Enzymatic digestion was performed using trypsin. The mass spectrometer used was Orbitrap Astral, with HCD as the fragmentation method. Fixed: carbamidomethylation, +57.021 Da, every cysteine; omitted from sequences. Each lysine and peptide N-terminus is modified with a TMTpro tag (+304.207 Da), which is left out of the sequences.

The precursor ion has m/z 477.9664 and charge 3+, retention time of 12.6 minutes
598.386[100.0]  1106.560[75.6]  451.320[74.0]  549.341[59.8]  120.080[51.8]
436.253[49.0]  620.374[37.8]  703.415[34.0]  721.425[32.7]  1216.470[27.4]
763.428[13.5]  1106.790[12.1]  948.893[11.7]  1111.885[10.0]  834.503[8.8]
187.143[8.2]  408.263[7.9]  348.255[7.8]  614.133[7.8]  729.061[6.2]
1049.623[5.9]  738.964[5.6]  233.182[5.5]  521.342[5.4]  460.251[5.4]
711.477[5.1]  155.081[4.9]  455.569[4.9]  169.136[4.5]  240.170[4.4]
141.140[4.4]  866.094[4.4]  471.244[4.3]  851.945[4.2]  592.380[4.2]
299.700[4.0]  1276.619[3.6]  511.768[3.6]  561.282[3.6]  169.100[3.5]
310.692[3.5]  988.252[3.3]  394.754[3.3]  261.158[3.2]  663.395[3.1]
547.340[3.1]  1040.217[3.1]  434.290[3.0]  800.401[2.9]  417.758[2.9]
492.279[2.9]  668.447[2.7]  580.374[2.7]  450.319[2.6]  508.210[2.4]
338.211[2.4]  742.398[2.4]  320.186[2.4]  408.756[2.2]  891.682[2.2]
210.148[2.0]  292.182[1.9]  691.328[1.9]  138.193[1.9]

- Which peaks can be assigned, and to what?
  451.32	y1
598.39	y2
299.70	y2 2+
711.48	y3
436.25	b1
549.34	b2
620.37	b3
721.43	b4
834.50	b5
434.29	y1-NH3
580.37	y2-H2O
703.42	b4-H2O
408.26	a1
521.34	a2
592.38	a3
261.16	int LF
120.08	immonium F

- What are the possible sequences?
  1. MLATLFK (0.99)

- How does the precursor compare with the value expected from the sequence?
  Against the calculated m/z of 477.9678, the error is -3.0 ppm.

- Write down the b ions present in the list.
  b1, b2, b3, b4 and b5.

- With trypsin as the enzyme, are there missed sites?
  It has none.